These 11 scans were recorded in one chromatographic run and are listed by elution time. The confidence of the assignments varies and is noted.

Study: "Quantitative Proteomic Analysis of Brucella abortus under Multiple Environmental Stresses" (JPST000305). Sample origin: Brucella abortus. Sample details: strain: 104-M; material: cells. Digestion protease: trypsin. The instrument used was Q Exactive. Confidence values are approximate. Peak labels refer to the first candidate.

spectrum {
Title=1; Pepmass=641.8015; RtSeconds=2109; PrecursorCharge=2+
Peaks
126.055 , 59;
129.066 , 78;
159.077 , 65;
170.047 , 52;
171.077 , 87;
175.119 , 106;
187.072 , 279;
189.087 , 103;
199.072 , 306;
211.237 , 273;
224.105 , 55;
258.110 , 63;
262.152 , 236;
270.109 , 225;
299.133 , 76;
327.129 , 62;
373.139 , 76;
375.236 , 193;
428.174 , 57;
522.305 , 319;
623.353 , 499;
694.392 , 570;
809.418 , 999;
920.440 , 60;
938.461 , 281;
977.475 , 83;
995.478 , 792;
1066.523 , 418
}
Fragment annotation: 175.119 -> y1 +R | 262.152 -> y2 +S | 375.236 -> y3 +I | 522.305 -> y4 +F | 623.353 -> y5 +T | 694.392 -> y6 +A | 809.418 -> y7 +D | 938.461 -> y8 +E | 995.478 -> y9 +G | 1066.523 -> y10 +A | 977.475 -> y9-H2O | 199.072 -> b2-H2O | 270.109 -> b3-H2O | 327.129 -> b4-H2O | 189.087 -> a2 | 129.066 -> int AG | 159.077 -> int SA | 187.072 -> int GE | 258.110 -> int AGE | 373.139 -> int AGED
Proposed sequence: ESAGEDATFISR (prob. 99%)

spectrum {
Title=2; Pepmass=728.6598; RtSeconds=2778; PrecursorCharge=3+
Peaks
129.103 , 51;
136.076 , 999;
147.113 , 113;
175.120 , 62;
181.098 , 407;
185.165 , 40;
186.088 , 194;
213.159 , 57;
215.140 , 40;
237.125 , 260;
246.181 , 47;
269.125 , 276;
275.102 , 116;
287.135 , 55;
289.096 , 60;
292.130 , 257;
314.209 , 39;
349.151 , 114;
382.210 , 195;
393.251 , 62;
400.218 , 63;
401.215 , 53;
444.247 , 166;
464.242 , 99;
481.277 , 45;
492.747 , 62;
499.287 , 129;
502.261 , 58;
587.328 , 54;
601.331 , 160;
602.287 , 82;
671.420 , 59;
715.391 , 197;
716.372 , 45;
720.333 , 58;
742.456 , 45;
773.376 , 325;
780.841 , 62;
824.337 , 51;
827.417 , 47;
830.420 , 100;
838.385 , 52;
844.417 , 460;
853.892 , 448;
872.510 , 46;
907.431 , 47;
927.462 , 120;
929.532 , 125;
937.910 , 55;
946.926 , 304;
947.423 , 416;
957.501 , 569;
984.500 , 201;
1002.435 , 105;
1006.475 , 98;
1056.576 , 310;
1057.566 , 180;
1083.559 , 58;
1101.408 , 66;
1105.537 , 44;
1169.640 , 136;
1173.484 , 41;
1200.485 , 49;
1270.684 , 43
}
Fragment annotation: 147.113 -> y1 +K | 246.181 -> y2 +V | 393.251 -> y3 +F | 587.328 -> y5 +GH | 715.391 -> y7 +GA | 830.420 -> y8 +D | 927.462 -> y9 +P | 464.242 -> y9 2+ | 984.500 -> y10 +G | 492.747 -> y10 2+ | 1083.559 -> y11 +V | 946.926 -> y18 2+ | 292.130 -> b2 +YQ | 349.151 -> b3 +G | 1101.408 -> b9 | 1200.485 -> b10 +V | 129.103 -> y1-H2O | 937.910 -> y18-H2O 2+ | 1002.435 -> y19-NH3 2+ | 275.102 -> b2-NH3 | 186.088 -> int GAG | 136.076 -> imm Y | 947.423 -> y18 2+ isotope
Proposed sequence: YQGEPC[Carbamidomethyl]C[Carbamidomethyl]ALVGPDGAGHFVK with a sodium ion in place of a proton (+21.982 Da) (unlocalised) (prob. 90%)

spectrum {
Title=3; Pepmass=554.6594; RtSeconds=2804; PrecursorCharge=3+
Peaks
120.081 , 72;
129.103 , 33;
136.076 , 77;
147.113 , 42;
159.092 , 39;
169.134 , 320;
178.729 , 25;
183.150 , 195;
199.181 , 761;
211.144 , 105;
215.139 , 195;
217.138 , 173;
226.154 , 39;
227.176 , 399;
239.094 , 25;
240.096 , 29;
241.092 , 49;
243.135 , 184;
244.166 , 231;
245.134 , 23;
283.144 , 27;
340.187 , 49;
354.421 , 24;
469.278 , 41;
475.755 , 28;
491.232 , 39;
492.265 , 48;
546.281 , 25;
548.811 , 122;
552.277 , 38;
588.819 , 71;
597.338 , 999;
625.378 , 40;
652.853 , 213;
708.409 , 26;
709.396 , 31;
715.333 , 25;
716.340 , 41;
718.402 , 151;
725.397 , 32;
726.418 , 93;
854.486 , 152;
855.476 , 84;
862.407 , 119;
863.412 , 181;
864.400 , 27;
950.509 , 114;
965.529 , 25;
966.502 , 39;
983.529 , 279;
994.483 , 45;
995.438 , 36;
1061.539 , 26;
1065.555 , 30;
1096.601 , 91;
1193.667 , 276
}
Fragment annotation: 147.113 -> y1 +K | 244.166 -> y2 +P | 469.278 -> y4 +PQ | 625.378 -> y5 +R | 726.418 -> y6 +T | 854.486 -> y7 +Q | 983.529 -> y8 +E | 492.265 -> y8 2+ | 1096.601 -> y9 +L | 548.811 -> y9 2+ | 718.402 -> y12 2+ +LEP | 227.176 -> b2 +LL | 129.103 -> y1-H2O | 226.154 -> y2-H2O | 708.409 -> y6-H2O | 709.396 -> y6-NH3 | 965.529 -> y8-H2O | 966.502 -> y8-NH3 | 588.819 -> y10-NH3 2+ | 652.853 -> y11-H2O 2+ | 199.181 -> a2 | 183.150 -> int PL-CO | 211.144 -> int PL | 215.139 -> int LE-CO | 243.135 -> int LE | 340.187 -> int LEP | 725.397 -> int PLEQTR
Proposed sequence: LLLEPLEQTRPQPK (prob. 99%)

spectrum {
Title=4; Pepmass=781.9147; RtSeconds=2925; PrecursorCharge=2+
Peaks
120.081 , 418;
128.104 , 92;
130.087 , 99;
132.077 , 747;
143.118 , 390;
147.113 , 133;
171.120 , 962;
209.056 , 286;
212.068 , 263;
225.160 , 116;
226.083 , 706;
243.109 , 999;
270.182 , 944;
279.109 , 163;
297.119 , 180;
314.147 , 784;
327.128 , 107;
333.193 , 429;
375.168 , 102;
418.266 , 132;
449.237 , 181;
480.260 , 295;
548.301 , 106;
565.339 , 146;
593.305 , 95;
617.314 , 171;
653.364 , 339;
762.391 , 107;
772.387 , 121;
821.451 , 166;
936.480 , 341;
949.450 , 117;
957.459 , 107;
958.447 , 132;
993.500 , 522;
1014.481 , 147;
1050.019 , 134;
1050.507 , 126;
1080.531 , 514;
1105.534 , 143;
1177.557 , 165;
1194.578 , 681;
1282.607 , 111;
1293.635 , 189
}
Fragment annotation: 147.113 -> y1 +K | 418.266 -> y4 +TGL | 565.339 -> y5 +F | 821.451 -> y8 +ANA | 936.480 -> y9 +N[Deamidated] | 993.500 -> y10 +G | 1080.531 -> y11 +S | 1194.578 -> y12 +N | 1293.635 -> y13 +V | 270.182 -> b3 +AVV | 130.087 -> y1-NH3 | 548.301 -> y5-NH3 | 1177.557 -> y12-NH3 | 143.118 -> a2 | 120.081 -> imm F
Proposed sequence: AVVVNSGN[Deamidated]ANAFTGLK (prob. 95%)

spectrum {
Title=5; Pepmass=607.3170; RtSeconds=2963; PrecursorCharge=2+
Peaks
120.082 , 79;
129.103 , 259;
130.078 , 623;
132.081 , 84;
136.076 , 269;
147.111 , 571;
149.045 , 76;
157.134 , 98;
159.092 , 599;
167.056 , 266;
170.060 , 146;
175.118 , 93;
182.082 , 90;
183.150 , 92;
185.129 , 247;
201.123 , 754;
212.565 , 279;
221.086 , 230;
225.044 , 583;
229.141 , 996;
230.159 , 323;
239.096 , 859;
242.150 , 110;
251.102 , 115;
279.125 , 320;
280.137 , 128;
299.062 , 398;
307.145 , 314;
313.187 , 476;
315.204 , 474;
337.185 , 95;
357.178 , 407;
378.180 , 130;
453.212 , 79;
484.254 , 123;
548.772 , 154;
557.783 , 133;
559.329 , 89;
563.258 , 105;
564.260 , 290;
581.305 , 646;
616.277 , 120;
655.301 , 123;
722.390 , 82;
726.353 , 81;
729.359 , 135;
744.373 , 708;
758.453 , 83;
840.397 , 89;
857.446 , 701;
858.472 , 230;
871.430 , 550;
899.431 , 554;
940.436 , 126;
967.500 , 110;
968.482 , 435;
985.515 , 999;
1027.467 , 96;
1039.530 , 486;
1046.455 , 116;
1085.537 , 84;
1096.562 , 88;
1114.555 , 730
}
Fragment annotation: -
Proposed sequence: no reliable match

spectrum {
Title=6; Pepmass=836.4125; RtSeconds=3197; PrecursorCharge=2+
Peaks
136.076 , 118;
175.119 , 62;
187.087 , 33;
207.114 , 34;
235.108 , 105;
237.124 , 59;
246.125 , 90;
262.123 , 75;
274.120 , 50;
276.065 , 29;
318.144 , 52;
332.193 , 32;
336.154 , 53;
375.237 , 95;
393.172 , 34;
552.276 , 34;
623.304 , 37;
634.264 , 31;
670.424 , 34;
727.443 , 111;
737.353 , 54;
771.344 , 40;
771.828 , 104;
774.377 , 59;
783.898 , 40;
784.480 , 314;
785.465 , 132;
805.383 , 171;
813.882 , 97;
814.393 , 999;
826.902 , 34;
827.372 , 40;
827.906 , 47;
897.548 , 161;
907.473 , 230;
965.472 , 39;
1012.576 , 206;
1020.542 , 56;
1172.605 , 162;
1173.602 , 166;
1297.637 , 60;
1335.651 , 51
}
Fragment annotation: 175.119 -> y1 +R | 375.237 -> y3 +LS | 670.424 -> y6 +PVV | 727.443 -> y7 +G | 897.548 -> y9 +LG | 1012.576 -> y10 +D | 1172.605 -> y11 +C[Carbamidomethyl] | 1335.651 -> y12 +Y | 235.108 -> b2 +YA | 336.154 -> b3 +T | 318.144 -> b3-H2O | 207.114 -> a2 | 826.902 -> prec-H2O 2+ | 136.076 -> imm Y | 1173.602 -> y11 isotope
Proposed sequence: YATYC[Carbamidomethyl]DLGGPVVLSR at M+1 (prob. 90%)

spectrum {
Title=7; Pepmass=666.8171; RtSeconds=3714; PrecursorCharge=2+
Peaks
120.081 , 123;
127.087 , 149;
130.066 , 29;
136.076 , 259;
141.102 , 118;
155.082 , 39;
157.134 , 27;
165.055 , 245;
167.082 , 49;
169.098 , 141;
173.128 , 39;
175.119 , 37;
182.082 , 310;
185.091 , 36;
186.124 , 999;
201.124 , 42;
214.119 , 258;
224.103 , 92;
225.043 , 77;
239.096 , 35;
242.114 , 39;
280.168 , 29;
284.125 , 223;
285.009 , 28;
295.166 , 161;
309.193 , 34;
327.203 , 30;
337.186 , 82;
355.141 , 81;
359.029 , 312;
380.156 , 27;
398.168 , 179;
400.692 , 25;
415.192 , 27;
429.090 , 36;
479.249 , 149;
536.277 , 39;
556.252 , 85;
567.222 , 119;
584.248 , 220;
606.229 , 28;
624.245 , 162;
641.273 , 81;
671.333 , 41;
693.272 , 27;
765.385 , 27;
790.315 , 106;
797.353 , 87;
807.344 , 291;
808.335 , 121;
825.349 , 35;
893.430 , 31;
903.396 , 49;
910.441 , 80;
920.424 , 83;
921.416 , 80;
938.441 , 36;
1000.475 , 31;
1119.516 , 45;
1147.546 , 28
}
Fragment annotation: 182.082 -> y1 +Y | 295.166 -> y2 +L | 479.249 -> y4 +PS | 536.277 -> y5 +G | 1119.516 -> y10 | 214.119 -> b2 +NV | 797.353 -> b7 | 186.124 -> a2 | 224.103 -> int GPS-H2O | 242.114 -> int GPS | 284.125 -> int PGE | 398.168 -> int PGEN | 584.248 -> int PGENW | 641.273 -> int PGENWG | 136.076 -> imm Y
Proposed sequence: NVPGENWGPSLY (prob. 65%); else none of these (prob. 35%)

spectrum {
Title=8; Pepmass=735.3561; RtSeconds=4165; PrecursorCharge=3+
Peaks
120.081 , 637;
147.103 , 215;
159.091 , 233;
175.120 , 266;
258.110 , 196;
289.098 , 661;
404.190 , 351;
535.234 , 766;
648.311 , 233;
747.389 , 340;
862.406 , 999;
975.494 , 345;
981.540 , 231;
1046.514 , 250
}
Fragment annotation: 175.120 -> y1 +R | 404.190 -> y4 +GGD | 535.234 -> y5 +M | 648.311 -> y6 +L | 747.389 -> y7 +V | 862.406 -> y8 +D | 975.494 -> y9 +L | 1046.514 -> y10 +A | 258.110 -> b2 +EQ
Proposed sequence: EQVTSPN[Deamidated]GTTAAALDVLMGGDR (prob. 90%)

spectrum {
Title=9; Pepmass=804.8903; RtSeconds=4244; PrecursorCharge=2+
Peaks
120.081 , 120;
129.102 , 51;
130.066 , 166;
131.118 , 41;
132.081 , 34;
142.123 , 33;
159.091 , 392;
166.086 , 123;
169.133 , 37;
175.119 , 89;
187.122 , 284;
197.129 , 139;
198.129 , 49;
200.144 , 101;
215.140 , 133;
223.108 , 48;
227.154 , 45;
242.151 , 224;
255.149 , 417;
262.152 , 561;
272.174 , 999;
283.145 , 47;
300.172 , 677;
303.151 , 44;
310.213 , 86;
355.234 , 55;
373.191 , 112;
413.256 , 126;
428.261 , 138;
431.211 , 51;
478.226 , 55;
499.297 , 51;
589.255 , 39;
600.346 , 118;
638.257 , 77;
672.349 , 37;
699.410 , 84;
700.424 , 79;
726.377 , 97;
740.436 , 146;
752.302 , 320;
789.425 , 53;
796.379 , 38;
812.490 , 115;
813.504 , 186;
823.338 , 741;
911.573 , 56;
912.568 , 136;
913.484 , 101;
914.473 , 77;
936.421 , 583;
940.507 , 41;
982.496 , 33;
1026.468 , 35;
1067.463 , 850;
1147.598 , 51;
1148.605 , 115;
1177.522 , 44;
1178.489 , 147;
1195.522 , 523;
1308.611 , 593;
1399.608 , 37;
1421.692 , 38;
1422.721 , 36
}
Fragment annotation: 175.119 -> y1 +R | 262.152 -> y2 +S | 478.226 -> y4 +TD | 638.257 -> y5 +C[Carbamidomethyl] | 752.302 -> y6 +N | 823.338 -> y7 +A | 936.421 -> y8 +L | 1067.463 -> y9 +M | 1195.522 -> y10 +Q | 1308.611 -> y11 +L | 1421.692 -> y12 +L | 300.172 -> b2 +WL | 413.256 -> b3 +L | 672.349 -> b5 +QM | 1177.522 -> y10-H2O | 1178.489 -> y10-NH3 | 589.255 -> y10-H2O 2+ | 272.174 -> a2 | 242.151 -> int LQ | 355.234 -> int LLQ | 373.191 -> int LQM | 159.091 -> imm W
Proposed sequence: WLLQMLANC[Carbamidomethyl]TDSR at M+1 (prob. 99%)

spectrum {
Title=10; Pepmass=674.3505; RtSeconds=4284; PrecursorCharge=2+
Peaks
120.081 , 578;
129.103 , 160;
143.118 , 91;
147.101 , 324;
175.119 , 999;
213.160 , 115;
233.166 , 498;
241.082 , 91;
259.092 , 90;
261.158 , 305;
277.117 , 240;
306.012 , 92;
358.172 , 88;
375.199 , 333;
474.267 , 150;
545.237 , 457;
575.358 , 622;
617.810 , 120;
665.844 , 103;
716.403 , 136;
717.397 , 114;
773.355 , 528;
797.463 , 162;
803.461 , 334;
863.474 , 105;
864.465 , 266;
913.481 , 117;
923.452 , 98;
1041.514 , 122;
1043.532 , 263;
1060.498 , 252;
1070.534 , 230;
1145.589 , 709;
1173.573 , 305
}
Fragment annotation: 175.119 -> y1 +R | 575.358 -> y5 | 803.461 -> y7 +LD | 617.810 -> y10 2+ +FFD[Cation:Na] | 261.158 -> b2 +IF | 545.237 -> b4 +FD[Cation:Na] | 773.355 -> b6 +LD | 1060.498 -> b9 +SSL | 1173.573 -> b10 +I | 923.452 -> y8-NH3 | 233.166 -> a2 | 1145.589 -> a10 | 665.844 -> prec-NH3 2+ | 120.081 -> imm F
Proposed sequence: IFFDLDSSLIR plus a sodium ion in place of a proton (+21.982 Da), site not determined (prob. 90%)

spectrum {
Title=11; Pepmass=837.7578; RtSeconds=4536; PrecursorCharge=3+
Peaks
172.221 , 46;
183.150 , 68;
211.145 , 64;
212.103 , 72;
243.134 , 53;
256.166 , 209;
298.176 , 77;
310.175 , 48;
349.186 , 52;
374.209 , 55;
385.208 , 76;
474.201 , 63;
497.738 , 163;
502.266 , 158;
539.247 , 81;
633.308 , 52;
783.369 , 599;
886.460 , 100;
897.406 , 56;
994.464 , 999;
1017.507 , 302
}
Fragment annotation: 310.175 -> y2 +YK | 539.247 -> y5 +GGD | 783.369 -> y7 +PF | 897.406 -> y8 +N | 994.464 -> y9 +P | 497.738 -> y9 2+ | 256.166 -> b3 +AAL | 385.208 -> b4 +E | 886.460 -> b8 | 183.150 -> int PL-CO | 211.145 -> int PL | 212.103 -> int PN | 243.134 -> int LE | 298.176 -> int PLS | 374.209 -> int PYL | 474.201 -> int PFGGD | 502.266 -> int PYLQ
Proposed sequence: AALEPYLQM[Oxidation]PLSSVPNPFGGDYK at M+1 (prob. 80%); else AALEPYLQMP[Oxidation]LSSVPNPFGGDYK at M+1 (prob. 10%)
Localization is not certain.